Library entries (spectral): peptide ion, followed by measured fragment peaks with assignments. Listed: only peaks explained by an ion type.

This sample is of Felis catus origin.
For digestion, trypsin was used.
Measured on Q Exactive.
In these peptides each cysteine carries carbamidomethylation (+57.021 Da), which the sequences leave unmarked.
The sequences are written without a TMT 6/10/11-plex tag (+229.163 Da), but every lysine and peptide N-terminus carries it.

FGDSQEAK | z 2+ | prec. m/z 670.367
mz 963.4919, height 0.029, label y7
mz 791.4521, height 0.128, label y5
mz 764.3743, height 0.036, label b5
mz 661.3646, height 0.027, label p-18(2+)
mz 636.3174, height 0.033, label b4
mz 576.3572, height 0.034, label y3
mz 549.2866, height 0.240, label b3
mz 447.3118, height 0.168, label y2
mz 434.2585, height 0.065, label b2
mz 416.2482, height 0.033, label b2-18
mz 377.2403, height 0.068, label b1
mz 376.2756, height 0.262, label y1
mz 349.2442, height 0.032, label a1
mz 230.1703, height 1.000, label cleaved tag
Confidence: 99%

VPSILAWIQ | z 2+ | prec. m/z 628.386
mz 996.6074, height 0.050, label b7
mz 810.5278, height 0.567, label b6
mz 739.4895, height 0.316, label b5
mz 626.4093, height 0.380, label b4
mz 598.4095, height 0.043, label a4
mz 513.3203, height 0.062, label b3
mz 329.2381, height 0.375, label b1
mz 301.2442, height 0.113, label a1
mz 260.1600, height 0.190, label y2
mz 230.1702, height 0.306, label cleaved tag
mz 159.0918, height 1.000, label Imm-W
mz 147.0766, height 0.354, label y1
Confidence: 99%

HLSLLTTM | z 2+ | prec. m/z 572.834
mz 793.5139, height 0.172, label b5
mz 680.4271, height 0.331, label b4
mz 662.4175, height 0.174, label b4-18
mz 567.3492, height 0.342, label b3
mz 549.3367, height 0.158, label b3-18
mz 480.3123, height 0.102, label b2
mz 438.7797, height 0.042, label b6-18(2+)
mz 367.2300, height 0.206, label b1
mz 340.7186, height 0.031, label b4(2+)
mz 339.2351, height 0.029, label a1
mz 331.7133, height 0.043, label b4-18(2+)
mz 251.1060, height 0.187, label y2
mz 230.1706, height 1.000, label cleaved tag
mz 150.0582, height 0.168, label y1
mz 110.0716, height 0.292, label Imm-H
Confidence: 99%

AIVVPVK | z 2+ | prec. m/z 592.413
mz 770.5279, height 0.050, label y5
mz 671.4646, height 0.078, label y4
mz 612.4300, height 0.215, label b4
mz 572.3978, height 0.502, label y3
mz 513.3602, height 0.300, label b3
mz 414.2923, height 0.240, label b2
mz 386.2966, height 0.069, label a2
mz 376.2760, height 0.581, label y1
mz 301.2073, height 0.296, label b1
mz 273.2114, height 0.128, label a1
mz 230.1704, height 1.000, label cleaved tag
Confidence: 90%